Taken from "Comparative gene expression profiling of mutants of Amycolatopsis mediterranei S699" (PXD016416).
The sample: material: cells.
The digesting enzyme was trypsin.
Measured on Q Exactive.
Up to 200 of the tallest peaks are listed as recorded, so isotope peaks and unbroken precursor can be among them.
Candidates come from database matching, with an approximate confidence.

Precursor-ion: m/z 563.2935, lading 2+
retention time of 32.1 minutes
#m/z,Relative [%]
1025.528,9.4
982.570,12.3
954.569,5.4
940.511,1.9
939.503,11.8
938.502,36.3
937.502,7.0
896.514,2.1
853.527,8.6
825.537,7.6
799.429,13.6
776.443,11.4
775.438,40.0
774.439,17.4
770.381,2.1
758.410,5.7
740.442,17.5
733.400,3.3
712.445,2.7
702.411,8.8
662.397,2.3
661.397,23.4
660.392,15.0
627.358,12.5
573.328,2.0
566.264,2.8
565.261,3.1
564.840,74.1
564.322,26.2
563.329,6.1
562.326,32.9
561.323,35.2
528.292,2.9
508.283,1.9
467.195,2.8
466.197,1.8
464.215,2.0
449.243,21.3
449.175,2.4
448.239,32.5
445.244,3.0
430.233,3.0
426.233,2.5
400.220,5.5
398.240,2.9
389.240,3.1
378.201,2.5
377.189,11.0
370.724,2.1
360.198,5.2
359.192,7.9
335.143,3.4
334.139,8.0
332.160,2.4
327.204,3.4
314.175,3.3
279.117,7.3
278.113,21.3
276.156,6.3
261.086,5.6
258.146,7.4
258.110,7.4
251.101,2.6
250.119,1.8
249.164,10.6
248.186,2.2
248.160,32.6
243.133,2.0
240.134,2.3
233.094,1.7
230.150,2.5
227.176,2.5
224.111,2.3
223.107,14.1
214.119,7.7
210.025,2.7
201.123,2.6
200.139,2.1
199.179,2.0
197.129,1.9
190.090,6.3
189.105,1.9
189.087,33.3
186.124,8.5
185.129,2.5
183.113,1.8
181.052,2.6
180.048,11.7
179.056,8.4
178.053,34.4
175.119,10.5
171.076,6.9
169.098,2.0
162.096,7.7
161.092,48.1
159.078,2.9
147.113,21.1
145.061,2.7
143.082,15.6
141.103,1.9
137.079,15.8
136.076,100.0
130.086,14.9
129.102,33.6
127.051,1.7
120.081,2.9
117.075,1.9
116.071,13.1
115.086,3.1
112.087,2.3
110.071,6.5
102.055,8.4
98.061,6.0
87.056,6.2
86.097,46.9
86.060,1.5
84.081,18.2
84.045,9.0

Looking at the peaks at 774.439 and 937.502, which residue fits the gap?
A residue mass of 163.063, that of tyrosine (Y), matches the observed gap of 163.063.

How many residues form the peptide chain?
The peptide is 10 residues long.

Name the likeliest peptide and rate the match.
TSYNVIAETK (prob. 0.99)

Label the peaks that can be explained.
84.045 -> E-18 immonium, 84.081 -> K-17 immonium, 86.097 -> L/I immonium, 87.056 -> N immonium, 102.055 -> E immonium, 129.102 -> y1-18, 130.086 -> y1-17, 136.076 -> Y immonium, 137.079 -> Y immonium 13C, 147.113 -> y1, 161.092 -> a2, 162.096 -> a2 13C, 171.076 -> b2-18, 185.129 -> int IA, 186.124 -> int NV-28, 189.087 -> b2, 190.090 -> b2 13C, 214.119 -> int NV, 223.107 -> int SY-28, 224.111 -> int SY-28 13C, 230.150 -> y2-18, 233.094 -> int SY-18, 248.160 -> y2, 249.164 -> y2 13C, 250.119 -> int YN-28, 251.101 -> int SY, 278.113 -> int YN, 279.117 -> int YN 13C, 327.204 -> int NVI, 334.139 -> b3-18, 335.143 -> b3-18 13C, 359.192 -> y3-18, 398.240 -> int NVIA, 430.233 -> y4-18, 448.239 -> y4, 464.215 -> int SYNV, 466.197 -> b4, 561.323 -> y5, 565.261 -> b5, 660.392 -> y6, 774.439 -> y7, 937.502 -> y8

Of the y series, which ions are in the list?
y1, y2, y4, y5, y6, y7 and y8.

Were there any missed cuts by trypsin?
No, none.

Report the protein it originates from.
Glutamate carboxypeptidase II (RAM_01235, A0A9R0NQG8), residues 223 to 232.

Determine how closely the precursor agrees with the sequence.
The calculated m/z comes out at 563.2930, for an error of +1.0 ppm.